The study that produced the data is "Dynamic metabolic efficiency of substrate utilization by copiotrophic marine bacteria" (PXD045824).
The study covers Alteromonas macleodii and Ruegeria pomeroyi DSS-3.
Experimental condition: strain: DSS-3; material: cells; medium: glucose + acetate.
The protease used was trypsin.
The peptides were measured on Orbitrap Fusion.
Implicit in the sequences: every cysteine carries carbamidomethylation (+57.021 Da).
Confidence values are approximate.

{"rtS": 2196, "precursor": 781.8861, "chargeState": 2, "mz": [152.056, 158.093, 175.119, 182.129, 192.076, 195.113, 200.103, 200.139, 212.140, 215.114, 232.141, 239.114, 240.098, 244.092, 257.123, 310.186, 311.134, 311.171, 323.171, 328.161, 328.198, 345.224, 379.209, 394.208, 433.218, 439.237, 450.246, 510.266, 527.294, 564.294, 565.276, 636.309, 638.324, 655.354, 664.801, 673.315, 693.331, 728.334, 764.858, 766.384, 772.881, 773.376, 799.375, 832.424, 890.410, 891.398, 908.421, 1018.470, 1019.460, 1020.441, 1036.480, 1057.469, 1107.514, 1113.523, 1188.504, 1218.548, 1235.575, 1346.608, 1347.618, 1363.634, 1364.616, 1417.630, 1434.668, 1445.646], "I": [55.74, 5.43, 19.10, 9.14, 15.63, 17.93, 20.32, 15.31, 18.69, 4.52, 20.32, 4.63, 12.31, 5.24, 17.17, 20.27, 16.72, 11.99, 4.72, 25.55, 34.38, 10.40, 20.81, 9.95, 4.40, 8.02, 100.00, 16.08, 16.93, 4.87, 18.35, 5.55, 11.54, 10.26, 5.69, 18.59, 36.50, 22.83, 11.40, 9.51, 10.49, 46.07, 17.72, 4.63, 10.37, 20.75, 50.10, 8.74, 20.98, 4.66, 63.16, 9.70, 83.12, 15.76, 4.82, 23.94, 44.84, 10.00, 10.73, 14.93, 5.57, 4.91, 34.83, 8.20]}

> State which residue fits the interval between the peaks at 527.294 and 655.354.
The difference is 128.060, which corresponds to glutamine (Q), residue mass 128.059.

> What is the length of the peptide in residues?
15 residues long.

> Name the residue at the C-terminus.
R, arginine.

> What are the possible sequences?
KAQQAQQSGADAFGR [near certain, 99%]

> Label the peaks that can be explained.
158.09 -> y1-NH3, 175.12 -> y1, 182.13 -> b2-H2O, 200.10 -> int(AQ), 200.14 -> b2, 215.11 -> y2-NH3, 232.14 -> y2, 244.09 -> int(GAD), 257.12 -> int(QQ), 310.19 -> b3-H2O, 311.17 -> b3-NH3, 328.16 -> int(AQQ), 328.20 -> b3, 379.21 -> y3, 433.22 -> y4-NH3, 450.25 -> y4, 510.27 -> b5-NH3, 527.29 -> b5, 565.28 -> y5, 636.31 -> y6, 638.32 -> b6-NH3, 655.35 -> b6, 673.32 -> y13-H2O++, 693.33 -> y7, 766.38 -> b7-NH3, 772.88 -> parent-H2O++, 773.38 -> parent-NH3++, 890.41 -> y9-H2O, 891.40 -> y9-NH3, 908.42 -> y9, 1018.47 -> y10-H2O, 1019.46 -> y10-NH3, 1036.48 -> y10, 1107.51 -> y11, 1113.52 -> b11, 1218.55 -> y12-NH3, 1235.58 -> y12, 1346.61 -> y13-NH3, 1347.62 -> y13-NH3 13C, 1363.63 -> y13, 1434.67 -> y14

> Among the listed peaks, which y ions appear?
y1, y2, y3, y4, y5, y6, y7, y9, y10, y11, y12, y13 and y14.

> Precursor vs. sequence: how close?
The theoretical m/z is 781.8871, which gives an error of -1.3 ppm.

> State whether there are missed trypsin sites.
1 missed, following K1.